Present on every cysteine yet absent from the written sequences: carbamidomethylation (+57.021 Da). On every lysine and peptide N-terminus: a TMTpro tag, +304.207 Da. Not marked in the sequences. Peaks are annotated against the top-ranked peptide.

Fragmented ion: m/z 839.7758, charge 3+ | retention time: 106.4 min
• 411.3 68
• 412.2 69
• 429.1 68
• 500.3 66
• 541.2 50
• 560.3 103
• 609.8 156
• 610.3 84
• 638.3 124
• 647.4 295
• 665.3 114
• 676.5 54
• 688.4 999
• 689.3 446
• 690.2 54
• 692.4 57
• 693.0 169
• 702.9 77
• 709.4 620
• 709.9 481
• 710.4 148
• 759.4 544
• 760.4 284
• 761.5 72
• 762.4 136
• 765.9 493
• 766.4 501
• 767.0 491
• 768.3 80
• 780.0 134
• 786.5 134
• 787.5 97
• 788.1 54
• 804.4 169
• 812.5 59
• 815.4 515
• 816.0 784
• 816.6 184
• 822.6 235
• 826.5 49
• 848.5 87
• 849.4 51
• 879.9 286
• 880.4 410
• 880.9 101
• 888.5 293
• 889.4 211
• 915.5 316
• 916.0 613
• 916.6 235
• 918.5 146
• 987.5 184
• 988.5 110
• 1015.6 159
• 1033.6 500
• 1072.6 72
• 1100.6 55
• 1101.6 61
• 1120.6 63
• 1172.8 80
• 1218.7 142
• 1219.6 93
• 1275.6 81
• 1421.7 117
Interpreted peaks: 688.4 = y6; 759.4 = y7; 888.5 = y8; 987.5 = y9; 1100.6 = y10; 1218.7 = b8; 709.4 = b10++; 766.4 = b11++; 815.4 = b12++; 880.4 = b13++; 916.0 = b14++; 1101.6 = b7-H2O; 689.3 = y6 M+1; 760.4 = y7 M+1; 889.4 = y8 M+1; 988.5 = y9 M+1; 1219.6 = b8 M+1
Top candidate: WEDELAAVQALVEAPDTTVR 0.90
Modifications: only the fixed ones
Calculated mass: 2516.3083 Da
Precursor mass error: -1.1 ppm
Backbone bonds with an ion: 6 of 19
Organism: Streptomyces formicae
Order taken from the database: W1-V8, Q9-A10, P15-R20

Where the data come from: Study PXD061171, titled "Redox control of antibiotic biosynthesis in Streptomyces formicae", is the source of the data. Sample source (organism): Streptomyces formicae. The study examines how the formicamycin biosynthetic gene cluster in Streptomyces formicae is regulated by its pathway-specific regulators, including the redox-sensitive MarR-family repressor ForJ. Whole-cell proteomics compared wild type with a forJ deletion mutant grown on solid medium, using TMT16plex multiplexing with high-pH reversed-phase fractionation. Experimental condition: material: whole-cell biomass; medium: SFM agar; time: 5 days growth. The digest was prepared with trypsin. Mass spectrometer: Orbitrap Eclipse. Fragmentation method: CID. MS2 resolution: low (0.5 m/z tolerance).